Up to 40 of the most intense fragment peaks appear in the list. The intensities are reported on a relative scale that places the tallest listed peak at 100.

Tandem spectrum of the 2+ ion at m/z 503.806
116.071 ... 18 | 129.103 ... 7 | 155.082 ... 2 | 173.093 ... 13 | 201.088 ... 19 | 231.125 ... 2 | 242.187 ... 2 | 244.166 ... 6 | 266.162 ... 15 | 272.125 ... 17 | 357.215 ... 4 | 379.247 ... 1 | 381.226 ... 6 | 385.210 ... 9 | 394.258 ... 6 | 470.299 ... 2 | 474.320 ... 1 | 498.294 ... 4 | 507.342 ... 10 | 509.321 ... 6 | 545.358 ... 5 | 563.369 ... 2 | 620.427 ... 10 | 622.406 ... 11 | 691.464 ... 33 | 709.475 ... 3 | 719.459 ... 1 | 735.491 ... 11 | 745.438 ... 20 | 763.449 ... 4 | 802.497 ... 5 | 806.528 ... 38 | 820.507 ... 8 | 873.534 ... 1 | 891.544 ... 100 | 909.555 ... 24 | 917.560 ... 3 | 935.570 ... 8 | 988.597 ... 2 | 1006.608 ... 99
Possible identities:
1. AEALIKHKP, confident
Elemental formula: C46H79N13O12
Calculated mass: 1005.5971 Da
Bond coverage: 8 of 8
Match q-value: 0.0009
Observed mass: 1005.597 Da
Order not fixed by the main ion series: none
Peak assignments: 116.071 = y1, 173.093 = a2, 201.088 = b2, 242.187 = internal-IK, 244.166 = y2, 266.162 = internal-KH, 272.125 = b3, 357.215 = a4, 379.247 = internal-IKH, 381.226 = y3, 385.210 = b4, 394.258 = internal-KHK, 470.299 = a5, 498.294 = b5, 507.342 = internal-IKHK, 509.321 = y4, 622.406 = y5, 735.491 = y6, 745.438 = b7-H2O, 763.449 = b7, 806.528 = y7, 873.534 = b8-H2O, 891.544 = b8, 917.560 = y8-H2O, 935.570 = y8, 1006.608 = p

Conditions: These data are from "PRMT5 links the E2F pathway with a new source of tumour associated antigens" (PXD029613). The sample was taken from Homo sapiens. Sample details: strain: HCT116; material: colon cancer cells. No digest: the peptides were measured without adding a protease. Mass spectrometer used: Orbitrap Fusion Lumos.